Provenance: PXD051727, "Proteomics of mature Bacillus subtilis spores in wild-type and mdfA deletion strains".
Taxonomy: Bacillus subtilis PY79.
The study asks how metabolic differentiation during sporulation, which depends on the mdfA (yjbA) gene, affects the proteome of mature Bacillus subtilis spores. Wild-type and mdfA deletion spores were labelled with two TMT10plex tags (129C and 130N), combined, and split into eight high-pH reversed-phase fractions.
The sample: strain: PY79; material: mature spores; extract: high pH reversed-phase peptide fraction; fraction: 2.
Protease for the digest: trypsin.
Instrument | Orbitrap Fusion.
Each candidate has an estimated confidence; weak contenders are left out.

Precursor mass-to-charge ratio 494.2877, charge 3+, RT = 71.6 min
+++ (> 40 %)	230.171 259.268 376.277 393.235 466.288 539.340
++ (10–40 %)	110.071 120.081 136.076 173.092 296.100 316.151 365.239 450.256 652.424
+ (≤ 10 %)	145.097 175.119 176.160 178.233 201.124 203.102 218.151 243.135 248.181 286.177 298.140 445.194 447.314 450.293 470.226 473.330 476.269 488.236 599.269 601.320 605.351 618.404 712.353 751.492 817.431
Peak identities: y1+ +K[TMT6plex] = 376.277, y2+ +Y = 539.340, y3+ +I = 652.424, y4+ +V = 751.492, b2+ +TA = 173.092, b3+ +L = 286.177, b5+ +SD = 488.236, b6+ +I = 601.320, b5-H2O+ = 470.226, b7-H2O+ = 712.353, a2+ = 145.097, int. LSD-H2O = 298.140, int. LSD = 316.151, int. SDIE = 445.194, imm Y = 136.076, tag ion = 230.171
Potential peptides: {"TALSDIEVIYK[TMT6plex]": "almost certain"}
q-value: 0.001
Protein: Valine--tRNA ligase (valS, Q05873)
Residues: 187-197
Species: Bacillus subtilis
Observed mass: 1479.841 Da
Order taken from the database: T1-A2, S4-D5